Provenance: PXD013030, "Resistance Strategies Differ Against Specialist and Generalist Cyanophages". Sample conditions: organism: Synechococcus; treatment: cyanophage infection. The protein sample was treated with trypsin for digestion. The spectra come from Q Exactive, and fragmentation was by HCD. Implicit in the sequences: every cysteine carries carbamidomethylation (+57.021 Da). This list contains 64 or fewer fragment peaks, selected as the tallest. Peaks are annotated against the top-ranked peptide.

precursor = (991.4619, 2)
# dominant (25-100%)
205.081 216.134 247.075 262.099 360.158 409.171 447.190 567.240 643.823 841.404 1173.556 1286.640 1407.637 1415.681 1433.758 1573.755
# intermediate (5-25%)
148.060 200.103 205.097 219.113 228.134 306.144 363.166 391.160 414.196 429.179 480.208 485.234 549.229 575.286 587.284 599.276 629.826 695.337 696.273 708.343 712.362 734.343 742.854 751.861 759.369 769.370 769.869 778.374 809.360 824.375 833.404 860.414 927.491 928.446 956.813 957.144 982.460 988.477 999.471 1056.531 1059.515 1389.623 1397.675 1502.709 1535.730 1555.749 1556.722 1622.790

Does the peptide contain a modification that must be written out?
No, none.

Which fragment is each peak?
148.060 = y(1) | 200.103 = int. QA | 205.081 = y(2) | 205.097 = int. FG | 216.134 = int. SK | 219.113 = int. AF | 228.134 = int. NL | 247.075 = b(2) | 306.144 = int. SAF | 360.158 = b(3) | 363.166 = int. SAFG | 391.160 = y(4)-H2O | 409.171 = y(4) | 414.196 = int. PSTQ | 429.179 = b(4)-H2O | 447.190 = b(4) | 480.208 = y(5) | 485.234 = int. PSTQA | 549.229 = y(6)-H2O | 567.240 = y(6) | 575.286 = b(5) | 587.284 = b(11) 2+ | 599.276 = int. PSTQAN | 643.823 = b(12) 2+ | 708.343 = b(13) 2+ | 742.854 = b(14)-H2O 2+ | 751.861 = b(14) 2+ | 759.369 = b(7) | 778.374 = b(15)-H2O 2+ | 809.360 = y(8) | 860.414 = b(8) | 982.460 = parent-H2O 2+ | 988.477 = b(9) | 1059.515 = b(10) | 1173.556 = b(11) | 1286.640 = b(12) | 1389.623 = y(14)-H2O | 1397.675 = b(13)-H2O | 1407.637 = y(14) | 1415.681 = b(13) | 1502.709 = b(14) | 1535.730 = y(15) | 1555.749 = b(15)-H2O | 1556.722 = b(15)-NH3 | 1573.755 = b(15)

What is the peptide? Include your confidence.
MDLSKPSTQANLESAFGGE
Assignment confidence: high, 99%

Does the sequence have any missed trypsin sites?
Count: 0.

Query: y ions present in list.
y1, y2, y4, y5, y6, y8, y14 and y15.